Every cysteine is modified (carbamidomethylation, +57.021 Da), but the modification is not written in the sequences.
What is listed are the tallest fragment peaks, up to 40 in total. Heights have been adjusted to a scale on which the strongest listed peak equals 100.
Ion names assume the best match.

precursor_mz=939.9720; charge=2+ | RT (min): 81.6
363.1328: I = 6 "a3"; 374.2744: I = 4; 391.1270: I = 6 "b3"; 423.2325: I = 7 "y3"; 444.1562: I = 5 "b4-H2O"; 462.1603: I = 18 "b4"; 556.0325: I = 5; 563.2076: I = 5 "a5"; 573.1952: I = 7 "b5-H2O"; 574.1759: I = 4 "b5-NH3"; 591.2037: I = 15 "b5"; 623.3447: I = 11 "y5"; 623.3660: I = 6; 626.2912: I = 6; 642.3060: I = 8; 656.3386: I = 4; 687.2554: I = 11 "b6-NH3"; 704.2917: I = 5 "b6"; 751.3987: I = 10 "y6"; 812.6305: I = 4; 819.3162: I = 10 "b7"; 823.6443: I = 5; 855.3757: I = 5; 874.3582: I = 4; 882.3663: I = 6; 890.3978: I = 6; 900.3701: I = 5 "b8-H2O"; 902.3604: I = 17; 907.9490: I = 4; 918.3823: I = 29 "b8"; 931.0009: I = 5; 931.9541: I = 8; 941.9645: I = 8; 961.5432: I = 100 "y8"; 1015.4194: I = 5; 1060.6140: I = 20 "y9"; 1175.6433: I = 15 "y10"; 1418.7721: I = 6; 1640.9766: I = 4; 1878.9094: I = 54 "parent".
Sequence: M[+15.9949]ENAELDVPIQSIFTR [high, 90%]
Modified residues: oxidation on M1 | Chemical formula: C81H131N21O28S | Calculated mass: 1877.9193 Da | Intensity explained: 74% | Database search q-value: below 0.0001 | Precursor neutral mass: 1877.929 Da | Residues the ladder does not order: M1-N3, P9-I10, S12-I13, F14-R16

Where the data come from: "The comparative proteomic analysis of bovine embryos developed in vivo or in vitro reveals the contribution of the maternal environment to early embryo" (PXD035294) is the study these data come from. Species of origin: Bos taurus. Cleavage enzyme: trypsin. MS instrument: timsTOF.